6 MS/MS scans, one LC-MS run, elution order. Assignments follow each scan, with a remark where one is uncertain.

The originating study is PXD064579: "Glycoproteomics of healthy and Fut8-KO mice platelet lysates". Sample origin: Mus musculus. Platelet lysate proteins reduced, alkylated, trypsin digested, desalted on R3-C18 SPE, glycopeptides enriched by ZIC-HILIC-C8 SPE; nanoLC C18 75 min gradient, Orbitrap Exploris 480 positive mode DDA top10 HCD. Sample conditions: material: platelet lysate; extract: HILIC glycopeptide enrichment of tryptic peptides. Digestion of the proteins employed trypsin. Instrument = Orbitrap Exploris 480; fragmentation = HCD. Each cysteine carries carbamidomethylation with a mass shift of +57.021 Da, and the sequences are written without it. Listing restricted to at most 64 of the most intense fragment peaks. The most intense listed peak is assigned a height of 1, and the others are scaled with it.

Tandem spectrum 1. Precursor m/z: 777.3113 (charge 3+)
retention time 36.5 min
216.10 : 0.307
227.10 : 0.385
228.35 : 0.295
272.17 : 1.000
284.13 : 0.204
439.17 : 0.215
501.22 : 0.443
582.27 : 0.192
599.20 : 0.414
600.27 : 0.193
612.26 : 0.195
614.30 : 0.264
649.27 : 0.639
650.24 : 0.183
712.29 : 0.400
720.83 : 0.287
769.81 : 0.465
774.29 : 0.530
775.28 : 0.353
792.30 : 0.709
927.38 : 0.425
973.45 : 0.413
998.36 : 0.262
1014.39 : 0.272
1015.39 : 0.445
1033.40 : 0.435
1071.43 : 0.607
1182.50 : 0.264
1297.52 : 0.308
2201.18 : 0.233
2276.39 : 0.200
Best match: ASGSGSCNAPGSPEGSSQLCS[Phospho]PR (90%)
Modified residues: phosphorylation on S21; Monoisotopic mass: 2328.9100 Da; Share of listed intensity explained: 84%; Source protein: Bridging integrator 2 (Bin2, D3Z6Q9); Taxon: Mus musculus
Peak assignments: {"b3": 216.10, "int(PE)": 227.10, "y2": 272.17, "int(PEG)": 284.13, "y3": 439.17, "y4-H3PO4": 501.22, "y4": 599.20, "y11-H3PO4^2": 600.27, "y5-H3PO4": 614.30, "y11^2": 649.27, "y5": 712.29, "y14-H3PO4^2": 720.83, "y14^2": 769.81, "b9-H2O": 774.29, "b9-NH3": 775.28, "b9": 792.30, "y7": 927.38, "y9-H3PO4": 973.45, "y8": 1014.39, "b12-H2O": 1015.39, "b12": 1033.40, "y9": 1071.43, "y11": 1297.52}

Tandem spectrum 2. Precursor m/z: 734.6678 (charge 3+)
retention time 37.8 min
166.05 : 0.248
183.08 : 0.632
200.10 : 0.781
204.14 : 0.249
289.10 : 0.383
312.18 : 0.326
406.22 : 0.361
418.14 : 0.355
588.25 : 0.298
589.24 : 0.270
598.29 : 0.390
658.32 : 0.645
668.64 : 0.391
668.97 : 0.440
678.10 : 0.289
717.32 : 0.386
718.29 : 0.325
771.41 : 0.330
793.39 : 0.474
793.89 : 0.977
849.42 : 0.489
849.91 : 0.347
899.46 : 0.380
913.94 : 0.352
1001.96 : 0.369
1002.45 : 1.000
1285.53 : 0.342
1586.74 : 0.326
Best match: AQCQEPCKDSVQIHDTTGK (90%)
Modified residues: only the fixed ones; Monoisotopic mass: 2200.9841 Da; Share of listed intensity explained: 40%; Source protein: Fibrinogen gamma chain (Fgg, Q8VCM7); Taxon: Mus musculus; Cleavage: one end was not made by the enzyme
Peak assignments: {"b2-NH3": 183.08, "b2": 200.10, "y2": 204.14, "y4": 406.22, "int(CQE)": 418.14, "y6": 658.32, "y7": 771.41, "y14^2": 793.39, "y8": 899.46, "y17^2": 1001.96, "b11-H2O": 1285.53}

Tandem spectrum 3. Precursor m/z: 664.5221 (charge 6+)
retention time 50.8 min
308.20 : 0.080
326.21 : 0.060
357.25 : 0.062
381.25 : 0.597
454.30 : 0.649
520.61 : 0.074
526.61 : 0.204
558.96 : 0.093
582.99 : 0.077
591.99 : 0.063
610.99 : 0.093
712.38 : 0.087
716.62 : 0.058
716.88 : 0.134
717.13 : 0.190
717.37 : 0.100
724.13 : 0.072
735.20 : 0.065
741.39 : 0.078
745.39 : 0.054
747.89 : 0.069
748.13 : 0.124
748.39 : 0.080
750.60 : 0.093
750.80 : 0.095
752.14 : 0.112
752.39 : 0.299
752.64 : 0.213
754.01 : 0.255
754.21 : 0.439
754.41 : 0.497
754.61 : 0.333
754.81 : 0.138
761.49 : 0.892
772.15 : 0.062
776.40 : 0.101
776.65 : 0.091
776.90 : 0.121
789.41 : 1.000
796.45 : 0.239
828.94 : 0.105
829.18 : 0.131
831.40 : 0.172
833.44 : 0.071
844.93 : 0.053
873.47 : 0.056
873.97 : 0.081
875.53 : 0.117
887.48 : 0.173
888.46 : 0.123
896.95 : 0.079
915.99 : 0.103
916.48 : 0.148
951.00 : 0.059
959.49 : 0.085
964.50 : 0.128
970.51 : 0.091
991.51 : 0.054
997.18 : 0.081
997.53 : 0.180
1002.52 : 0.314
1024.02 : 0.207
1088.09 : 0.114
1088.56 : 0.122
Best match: SQPPRVPQASPRPYSSGPVGSEKPPKGSSYNPPLPPLK with an M+1 precursor (55%)
Peak assignments: {"int(PPL)": 308.20, "y3": 357.25, "y7^2": 381.25, "y4": 454.30, "y7": 761.49, "y15^2": 796.45, "y8": 875.53, "b17^2": 896.95}

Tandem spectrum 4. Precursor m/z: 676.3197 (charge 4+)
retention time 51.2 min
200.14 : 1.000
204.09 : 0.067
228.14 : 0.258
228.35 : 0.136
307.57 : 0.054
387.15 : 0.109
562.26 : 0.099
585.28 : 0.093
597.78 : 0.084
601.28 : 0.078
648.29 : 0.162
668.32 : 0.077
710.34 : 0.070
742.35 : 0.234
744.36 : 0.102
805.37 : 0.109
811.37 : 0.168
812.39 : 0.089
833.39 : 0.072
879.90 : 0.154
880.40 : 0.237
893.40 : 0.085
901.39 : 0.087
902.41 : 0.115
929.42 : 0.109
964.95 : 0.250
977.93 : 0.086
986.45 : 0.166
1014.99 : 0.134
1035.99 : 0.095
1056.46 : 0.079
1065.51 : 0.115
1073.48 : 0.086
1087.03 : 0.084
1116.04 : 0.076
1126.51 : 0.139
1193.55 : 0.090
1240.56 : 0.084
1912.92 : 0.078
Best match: unknown

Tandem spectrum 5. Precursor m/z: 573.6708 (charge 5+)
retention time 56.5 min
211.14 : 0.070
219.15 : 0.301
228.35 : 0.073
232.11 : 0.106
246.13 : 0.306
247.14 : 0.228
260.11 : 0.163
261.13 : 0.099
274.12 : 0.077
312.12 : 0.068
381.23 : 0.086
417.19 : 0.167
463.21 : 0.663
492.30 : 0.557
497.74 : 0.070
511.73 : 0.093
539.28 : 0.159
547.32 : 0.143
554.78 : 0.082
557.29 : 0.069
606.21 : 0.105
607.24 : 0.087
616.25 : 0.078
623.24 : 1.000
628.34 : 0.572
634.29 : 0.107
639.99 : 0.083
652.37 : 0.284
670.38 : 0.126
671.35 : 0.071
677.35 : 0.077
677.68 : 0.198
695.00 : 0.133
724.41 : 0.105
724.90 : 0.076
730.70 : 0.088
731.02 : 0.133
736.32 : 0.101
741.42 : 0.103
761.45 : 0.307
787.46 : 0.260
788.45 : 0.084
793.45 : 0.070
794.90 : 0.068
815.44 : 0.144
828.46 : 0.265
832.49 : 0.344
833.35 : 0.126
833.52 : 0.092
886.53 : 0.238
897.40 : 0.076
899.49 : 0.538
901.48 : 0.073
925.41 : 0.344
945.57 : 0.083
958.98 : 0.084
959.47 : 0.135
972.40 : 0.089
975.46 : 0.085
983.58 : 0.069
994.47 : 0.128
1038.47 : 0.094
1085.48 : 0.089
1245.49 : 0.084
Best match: ELKGELYCLPCHDKMGVPICGACR with an M+1 precursor (90%)
Modified residues: only the fixed ones; Monoisotopic mass: 2862.3108 Da; Share of listed intensity explained: 28%; Source protein: LIM and senescent cell antigen-like-containing domain protein 1 (Lims1, Q99JW4); Taxon: Mus musculus
Peak assignments: {"y4^2": 232.11, "y5^2": 312.12, "y7^2": 417.19, "y4": 463.21, "b5-H2O": 539.28, "b5": 557.29, "y5-NH3": 606.21, "y5": 623.24, "b6-H2O": 652.37, "b6": 670.38, "y6": 736.32, "b7-H2O": 815.44, "b8-H2O": 975.46}

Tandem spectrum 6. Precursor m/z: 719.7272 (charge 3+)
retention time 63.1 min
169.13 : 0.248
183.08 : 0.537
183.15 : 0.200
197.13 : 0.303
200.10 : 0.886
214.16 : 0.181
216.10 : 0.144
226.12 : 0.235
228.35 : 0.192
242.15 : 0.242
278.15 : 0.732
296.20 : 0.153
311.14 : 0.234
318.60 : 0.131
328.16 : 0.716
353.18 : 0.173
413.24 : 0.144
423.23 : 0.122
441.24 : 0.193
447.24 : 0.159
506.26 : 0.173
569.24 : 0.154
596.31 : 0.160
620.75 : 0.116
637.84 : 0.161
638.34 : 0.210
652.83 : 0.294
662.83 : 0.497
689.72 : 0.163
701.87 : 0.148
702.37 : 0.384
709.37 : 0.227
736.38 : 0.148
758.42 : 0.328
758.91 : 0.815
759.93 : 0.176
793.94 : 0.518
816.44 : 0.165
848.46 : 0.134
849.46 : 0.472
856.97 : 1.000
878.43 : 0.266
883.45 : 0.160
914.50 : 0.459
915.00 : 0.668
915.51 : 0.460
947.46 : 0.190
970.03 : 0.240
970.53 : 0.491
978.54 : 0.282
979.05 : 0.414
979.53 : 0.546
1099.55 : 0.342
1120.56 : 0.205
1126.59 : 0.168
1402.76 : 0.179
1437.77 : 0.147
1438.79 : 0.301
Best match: AQQIQALQSNVRAQLIDMK with an M+2 precursor (99%)
Modified residues: none; Monoisotopic mass: 2154.1579 Da; Share of listed intensity explained: 44%; Source protein: Fibrinogen alpha chain (Fga, E9PV24); Taxon: Mus musculus
Peak assignments: {"b2-NH3": 183.08, "b2": 200.10, "y2": 278.15, "b3-NH3": 311.14, "b3": 328.16, "b4-H2O": 423.23, "b4": 441.24, "y4": 506.26, "y11^2": 637.84, "y11^2 iso1": 638.34, "y12^2": 701.87, "y13^2": 758.42, "y14^2": 793.94, "b15-H2O^2": 816.44, "y15-NH3^2": 849.46, "y16^2": 914.50, "y16^2 iso1": 915.00, "y17-NH3^2": 970.03, "y17-NH3^2 iso1": 970.53, "y17^2": 978.54, "y12": 1402.76}